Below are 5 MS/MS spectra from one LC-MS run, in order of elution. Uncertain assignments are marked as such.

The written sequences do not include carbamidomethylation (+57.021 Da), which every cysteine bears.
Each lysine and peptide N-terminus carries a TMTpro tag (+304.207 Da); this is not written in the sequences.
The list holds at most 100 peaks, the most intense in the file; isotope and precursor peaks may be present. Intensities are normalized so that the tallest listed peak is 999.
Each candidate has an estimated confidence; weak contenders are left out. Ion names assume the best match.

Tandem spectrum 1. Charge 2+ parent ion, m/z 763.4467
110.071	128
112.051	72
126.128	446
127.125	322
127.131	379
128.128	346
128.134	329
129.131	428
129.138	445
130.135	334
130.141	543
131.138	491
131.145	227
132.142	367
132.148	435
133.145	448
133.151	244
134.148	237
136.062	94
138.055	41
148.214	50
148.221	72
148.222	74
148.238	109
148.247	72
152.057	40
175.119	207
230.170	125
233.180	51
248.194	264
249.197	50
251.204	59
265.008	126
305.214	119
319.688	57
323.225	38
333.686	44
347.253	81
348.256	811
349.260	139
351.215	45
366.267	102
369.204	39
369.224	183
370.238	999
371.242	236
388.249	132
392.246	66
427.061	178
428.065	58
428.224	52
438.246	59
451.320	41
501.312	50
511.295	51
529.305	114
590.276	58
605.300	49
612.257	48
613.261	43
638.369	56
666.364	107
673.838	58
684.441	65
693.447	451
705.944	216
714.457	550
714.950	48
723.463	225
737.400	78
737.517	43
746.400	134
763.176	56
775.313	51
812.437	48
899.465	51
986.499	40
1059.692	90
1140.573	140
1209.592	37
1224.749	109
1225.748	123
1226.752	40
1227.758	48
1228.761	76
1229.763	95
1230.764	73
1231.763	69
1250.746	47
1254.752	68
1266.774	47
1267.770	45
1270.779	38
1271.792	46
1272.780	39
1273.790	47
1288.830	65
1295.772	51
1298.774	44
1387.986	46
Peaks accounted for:
175.12,y1
369.22,y3
737.52,b1
351.22,y3-H2O
438.25,y4-H3PO4
1059.69,b4-H3PO4
714.46,prec-H3PO4++
305.21,intact tag
126.13,tag reporter
127.13,tag reporter
127.13,tag reporter
128.13,tag reporter
128.13,tag reporter
129.13,tag reporter
129.14,tag reporter
130.14,tag reporter
130.14,tag reporter
131.14,tag reporter
131.15,tag reporter
132.14,tag reporter
132.15,tag reporter
133.15,tag reporter
133.15,tag reporter
134.15,tag reporter
Best candidate: KPRS(ph)PPR
Confidence: strong
Close rivals: -
Modified residues: phosphorylation on S4
Elemental formula: C52[13C]14H115N16[15N]4O18P
Residues the ladder does not order: P2-S4

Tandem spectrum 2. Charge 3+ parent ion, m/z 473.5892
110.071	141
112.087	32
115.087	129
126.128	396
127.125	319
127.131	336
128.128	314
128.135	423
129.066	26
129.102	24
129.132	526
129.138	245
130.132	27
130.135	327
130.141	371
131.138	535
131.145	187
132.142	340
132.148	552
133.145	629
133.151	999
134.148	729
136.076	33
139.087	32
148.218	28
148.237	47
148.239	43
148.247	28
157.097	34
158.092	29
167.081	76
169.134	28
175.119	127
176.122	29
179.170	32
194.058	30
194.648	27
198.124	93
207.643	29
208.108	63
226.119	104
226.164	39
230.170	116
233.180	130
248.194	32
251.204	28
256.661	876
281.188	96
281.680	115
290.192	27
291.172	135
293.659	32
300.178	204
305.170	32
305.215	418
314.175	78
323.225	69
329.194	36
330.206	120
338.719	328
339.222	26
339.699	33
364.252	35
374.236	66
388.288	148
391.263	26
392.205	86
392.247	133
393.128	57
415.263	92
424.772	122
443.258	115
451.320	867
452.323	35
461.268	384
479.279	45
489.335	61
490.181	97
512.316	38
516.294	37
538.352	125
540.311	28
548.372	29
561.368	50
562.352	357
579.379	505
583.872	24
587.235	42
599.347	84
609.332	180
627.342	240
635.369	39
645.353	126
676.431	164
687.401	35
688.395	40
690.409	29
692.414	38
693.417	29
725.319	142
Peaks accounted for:
451.32,y1
226.16,y1++
579.38,y2
290.19,y2++
676.43,y3
338.72,y3++
392.25,b1
561.37,y2-H2O
562.35,y2-NH3
281.68,y2-NH3++
330.21,y3-NH3++
461.27,b2-H3PO4
645.35,b4-H3PO4
725.32,b4-H2O
364.25,a1
305.22,intact tag
126.13,tag reporter
127.13,tag reporter
127.13,tag reporter
128.13,tag reporter
128.14,tag reporter
129.13,tag reporter
129.14,tag reporter
130.13,tag reporter
130.14,tag reporter
130.14,tag reporter
131.14,tag reporter
131.15,tag reporter
132.14,tag reporter
132.15,tag reporter
133.15,tag reporter
133.15,tag reporter
134.15,tag reporter
339.22,y3++ isotope
452.32,y1 isotope
Best candidate: SS(ph)PSPQK
Confidence: moderate
Close rivals: SSPS(ph)PQK - very weak
Localization is not certain.

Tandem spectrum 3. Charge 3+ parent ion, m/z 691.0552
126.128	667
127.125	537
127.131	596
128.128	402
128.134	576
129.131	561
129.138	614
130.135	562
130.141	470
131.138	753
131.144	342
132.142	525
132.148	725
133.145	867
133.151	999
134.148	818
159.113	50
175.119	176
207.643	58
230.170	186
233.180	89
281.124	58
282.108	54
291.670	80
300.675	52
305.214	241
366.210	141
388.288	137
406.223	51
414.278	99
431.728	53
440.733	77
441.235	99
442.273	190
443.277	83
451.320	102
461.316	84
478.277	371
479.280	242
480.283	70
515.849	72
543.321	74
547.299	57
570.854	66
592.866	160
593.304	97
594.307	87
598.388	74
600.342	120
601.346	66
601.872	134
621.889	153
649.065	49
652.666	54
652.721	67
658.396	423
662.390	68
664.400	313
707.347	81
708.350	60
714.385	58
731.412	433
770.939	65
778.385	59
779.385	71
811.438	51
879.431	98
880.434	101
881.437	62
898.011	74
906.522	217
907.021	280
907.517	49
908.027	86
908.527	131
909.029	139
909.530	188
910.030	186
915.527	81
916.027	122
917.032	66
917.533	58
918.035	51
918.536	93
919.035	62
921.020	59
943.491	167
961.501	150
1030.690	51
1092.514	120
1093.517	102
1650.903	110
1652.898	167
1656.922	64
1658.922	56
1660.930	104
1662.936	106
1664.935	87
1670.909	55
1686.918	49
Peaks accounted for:
451.32,y1
598.39,y2
1030.69,y3
515.85,y3++
621.89,y5++
461.32,b1
662.39,b3
731.41,b4-H3PO4
366.21,b4-H3PO4++
943.49,b6-H3PO4
658.40,prec-H3PO4+++
305.21,intact tag
126.13,tag reporter
127.13,tag reporter
127.13,tag reporter
128.13,tag reporter
128.13,tag reporter
129.13,tag reporter
129.14,tag reporter
130.14,tag reporter
130.14,tag reporter
131.14,tag reporter
131.14,tag reporter
132.14,tag reporter
132.15,tag reporter
133.15,tag reporter
133.15,tag reporter
134.15,tag reporter
Best candidate: RSNS(ph)PDKFK
Confidence: very strong
Close rivals: -
Modified residues: phosphorylation on S4
Elemental formula: C70[13C]21H151N18[15N]6O27P
From protein: Coiled-coil domain-containing protein 6 (CCDC6, Q16204)
Taxon: Homo sapiens
Residues the ladder does not order: S2-N3, P5-D6

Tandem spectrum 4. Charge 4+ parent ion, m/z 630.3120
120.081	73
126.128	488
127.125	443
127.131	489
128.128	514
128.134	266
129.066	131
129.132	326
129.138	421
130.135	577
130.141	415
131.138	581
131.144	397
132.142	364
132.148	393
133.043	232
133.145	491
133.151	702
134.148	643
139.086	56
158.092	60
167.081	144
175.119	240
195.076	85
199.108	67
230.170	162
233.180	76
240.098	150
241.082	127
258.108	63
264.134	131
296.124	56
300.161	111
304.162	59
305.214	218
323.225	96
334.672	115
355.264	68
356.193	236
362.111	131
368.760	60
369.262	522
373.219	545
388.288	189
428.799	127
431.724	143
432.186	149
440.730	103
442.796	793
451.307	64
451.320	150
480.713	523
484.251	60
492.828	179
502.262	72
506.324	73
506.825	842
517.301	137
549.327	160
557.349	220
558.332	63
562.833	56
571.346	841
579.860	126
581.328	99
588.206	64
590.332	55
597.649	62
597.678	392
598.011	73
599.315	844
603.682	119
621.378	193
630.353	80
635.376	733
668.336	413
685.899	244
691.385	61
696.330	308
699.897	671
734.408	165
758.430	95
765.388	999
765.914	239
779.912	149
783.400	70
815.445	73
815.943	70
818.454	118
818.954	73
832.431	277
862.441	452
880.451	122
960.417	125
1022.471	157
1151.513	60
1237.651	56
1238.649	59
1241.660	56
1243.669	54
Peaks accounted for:
175.12,y1
373.22,y3
502.26,y4
599.32,y5
300.16,y5++
432.19,y7++
960.42,y8
480.71,y8++
369.26,b1++
442.80,b2++
506.83,b3++
571.35,b4++
635.38,b5++
699.90,b6++
779.91,b7++
158.09,y1-NH3
356.19,y3-NH3
484.25,y4-H2O
668.34,y6-H3PO4
334.67,y6-H3PO4++
765.39,y7-H3PO4
862.44,y8-H3PO4
431.72,y8-H3PO4++
1022.47,y9-H3PO4
1151.51,y10-H3PO4
562.83,b4-NH3++
691.39,b6-NH3++
199.11,PT internal
240.10,QE-H2O internal
258.11,QE internal
362.11,PPS(ph) internal
588.21,PPS(ph)PE internal
120.08,Imm-F
133.04,Imm-C(cam)
305.21,intact tag
126.13,tag reporter
127.13,tag reporter
127.13,tag reporter
128.13,tag reporter
128.13,tag reporter
129.13,tag reporter
129.14,tag reporter
130.14,tag reporter
130.14,tag reporter
131.14,tag reporter
131.14,tag reporter
132.14,tag reporter
132.15,tag reporter
133.15,tag reporter
133.15,tag reporter
134.15,tag reporter
Best candidate: KFQEQECPPS(ph)PEPTR
Confidence: very strong
Close rivals: -
Modified residues: phosphorylation on S10
Elemental formula: C94[13C]14H171N24[15N]4O36PS
From protein: Ras-related protein R-Ras2 (RRAS2, P62070)
Taxon: Homo sapiens
Residues the ladder does not order: P9-S10, P13-T14

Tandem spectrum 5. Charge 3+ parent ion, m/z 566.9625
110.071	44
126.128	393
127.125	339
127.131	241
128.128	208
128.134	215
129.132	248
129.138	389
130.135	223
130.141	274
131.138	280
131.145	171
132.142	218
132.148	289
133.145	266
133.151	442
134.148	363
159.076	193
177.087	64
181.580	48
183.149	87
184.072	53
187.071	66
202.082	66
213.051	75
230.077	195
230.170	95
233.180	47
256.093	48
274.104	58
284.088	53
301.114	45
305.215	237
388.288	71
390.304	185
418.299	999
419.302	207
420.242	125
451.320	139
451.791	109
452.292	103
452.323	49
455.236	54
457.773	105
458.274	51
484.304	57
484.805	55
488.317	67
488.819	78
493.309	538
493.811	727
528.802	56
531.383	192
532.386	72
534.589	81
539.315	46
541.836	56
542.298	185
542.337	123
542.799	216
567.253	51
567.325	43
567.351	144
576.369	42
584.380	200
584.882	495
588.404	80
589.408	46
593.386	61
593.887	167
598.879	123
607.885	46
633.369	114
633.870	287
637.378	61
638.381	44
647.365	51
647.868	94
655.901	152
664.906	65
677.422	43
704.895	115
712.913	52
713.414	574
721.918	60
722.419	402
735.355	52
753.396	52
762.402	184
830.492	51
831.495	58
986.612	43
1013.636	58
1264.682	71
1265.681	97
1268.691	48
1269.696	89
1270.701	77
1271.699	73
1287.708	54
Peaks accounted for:
177.09,y2
418.30,b1
531.38,b2
588.40,b3
451.79,b6++
542.30,b7++
647.37,b9++
159.08,y2-H2O
274.10,y3-H2O
493.31,b7-H3PO4++
541.84,b8-H3PO4++
712.91,b11-H3PO4++
390.30,a1
301.11,NDA internal
305.22,intact tag
126.13,tag reporter
127.13,tag reporter
127.13,tag reporter
128.13,tag reporter
128.13,tag reporter
129.13,tag reporter
129.14,tag reporter
130.14,tag reporter
130.14,tag reporter
131.14,tag reporter
131.15,tag reporter
132.14,tag reporter
132.15,tag reporter
133.15,tag reporter
133.15,tag reporter
134.15,tag reporter
419.30,b1 isotope
452.29,b6++ isotope
532.39,b2 isotope
542.80,b7++ isotope
589.41,b3 isotope
Best candidate: LLGGTRT(ph)PINDAS
Confidence: strong
Close rivals: -
Modified residues: phosphorylation on T7
Elemental formula: C63[13C]7H121N18[15N]2O26P
From protein: Solute carrier family 35 member F6 (SLC35F6, Q8N357)
Taxon: Homo sapiens
Residues the ladder does not order: G4-R6, P8-I9, N10-D11, A12-S13

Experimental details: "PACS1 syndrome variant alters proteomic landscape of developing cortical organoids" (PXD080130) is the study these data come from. The origin of the sample is Homo sapiens. Organoids were sonicated and digested with trypsin on S-Traps, then labelled in five TMTpro 16-plexes with a pooled reference channel. Peptides were split for high-pH reverse-phase fractionation (8 fractions) and Fe-NTA phosphopeptide enrichment (5 fractions), then analysed on an Orbitrap Fusion Lumos. The sample: material: cortical organoids. Protease for the digest: trypsin. The peptide ions were fragmented by HCD; the mass spectrometer was Orbitrap Fusion Lumos.